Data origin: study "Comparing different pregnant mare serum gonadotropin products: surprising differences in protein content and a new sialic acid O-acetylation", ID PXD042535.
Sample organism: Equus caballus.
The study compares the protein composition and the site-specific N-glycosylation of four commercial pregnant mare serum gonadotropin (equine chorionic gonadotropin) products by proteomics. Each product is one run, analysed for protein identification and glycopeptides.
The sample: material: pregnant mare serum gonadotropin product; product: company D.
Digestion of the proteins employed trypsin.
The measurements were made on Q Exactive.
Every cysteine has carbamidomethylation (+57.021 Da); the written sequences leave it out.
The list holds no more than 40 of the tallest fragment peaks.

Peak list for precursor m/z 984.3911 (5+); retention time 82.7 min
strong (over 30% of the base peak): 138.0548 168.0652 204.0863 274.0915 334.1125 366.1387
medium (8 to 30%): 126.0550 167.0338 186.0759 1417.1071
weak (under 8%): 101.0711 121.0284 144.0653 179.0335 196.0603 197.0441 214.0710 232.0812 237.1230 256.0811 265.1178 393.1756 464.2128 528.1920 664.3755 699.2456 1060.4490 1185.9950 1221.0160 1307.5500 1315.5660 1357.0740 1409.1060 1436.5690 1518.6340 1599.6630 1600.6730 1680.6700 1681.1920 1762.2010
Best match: TYQASYFYCDANHTEDTIQFR, glycosylated (about 2288 Da of glycan, composition uncertain)
Estimated probability: 0.90
Measured neutral mass: 4916.919 Da
Peak labels:
664.3755 → y5
265.1178 → b2 +TY
393.1756 → b3 +Q
464.2128 → b4 +A
237.1230 → a2
138.0548 → ox HexNAc fragment
144.0653 → ox HexNAc fragment
168.0652 → ox HexNAc-2H2O
186.0759 → ox HexNAc-H2O
204.0863 → ox HexNAc
274.0915 → ox NeuAc-H2O
366.1387 → ox HexHexNAc
528.1920 → ox Hex2HexNAc
1315.5660 → Y0(2+)
1417.1071 → Y1(2+)
1518.6340 → Y2(2+)
1599.6630 → Y3(2+)
1680.6700 → Y4(2+)
101.0711 → imm Q